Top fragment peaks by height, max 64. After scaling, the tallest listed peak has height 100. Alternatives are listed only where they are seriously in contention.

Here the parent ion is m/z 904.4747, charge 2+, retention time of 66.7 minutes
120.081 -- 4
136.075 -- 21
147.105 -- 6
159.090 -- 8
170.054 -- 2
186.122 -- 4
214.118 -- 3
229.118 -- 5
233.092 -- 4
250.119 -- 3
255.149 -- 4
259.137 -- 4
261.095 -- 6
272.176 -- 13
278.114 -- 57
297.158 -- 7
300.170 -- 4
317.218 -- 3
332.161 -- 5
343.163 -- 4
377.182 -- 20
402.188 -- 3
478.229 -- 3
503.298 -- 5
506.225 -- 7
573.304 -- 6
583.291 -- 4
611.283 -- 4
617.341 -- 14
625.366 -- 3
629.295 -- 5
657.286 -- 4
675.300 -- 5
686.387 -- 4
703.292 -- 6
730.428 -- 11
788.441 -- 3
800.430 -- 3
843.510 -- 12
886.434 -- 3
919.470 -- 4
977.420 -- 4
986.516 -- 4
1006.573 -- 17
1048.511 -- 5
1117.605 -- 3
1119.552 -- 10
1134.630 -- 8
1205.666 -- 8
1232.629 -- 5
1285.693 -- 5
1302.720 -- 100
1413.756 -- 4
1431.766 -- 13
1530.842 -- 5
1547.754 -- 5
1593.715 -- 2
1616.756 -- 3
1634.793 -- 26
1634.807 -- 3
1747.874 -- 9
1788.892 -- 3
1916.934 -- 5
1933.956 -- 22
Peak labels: 317.218 [y3 +GLK] | 503.298 [y4 +W] | 617.341 [y5 +N] | 730.428 [y6 +I] | 843.510 [y7 +L] | 1006.573 [y8 +Y] | 1134.630 [y9 +Q] | 1205.666 [y10 +A] | 1302.720 [y11 +P] | 1431.766 [y12 +E] | 1530.842 [y13 +V] | 278.114 [b2 +YN] | 377.182 [b3 +V] | 506.225 [b4 +E] | 1117.605 [y9-NH3] | 1285.693 [y11-NH3] | 1413.756 [y12-H2O] | 657.286 [b6-NH3] | 250.119 [a2] | 478.229 [a4] | 186.122 [internal-NV-CO] | 214.118 [internal-NV] | 229.118 [internal-VE] | 297.158 [internal-PAQ] | 343.163 [internal-NVE] | 573.304 [internal-PAQYL] | 686.387 [internal-PAQYLI] | 136.075 [immonium Y] | 159.090 [immonium W]
Peptide call: YNVEPAQYLINWGLK (prob. 99%)
Calculated monoisotopic mass: 1806.9305 Da
Precursor mass error: +2.4 ppm
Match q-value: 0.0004
Residues the ladder does not order: Y1-N2, G13-K15

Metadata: The protein sample was treated with trypsin for digestion.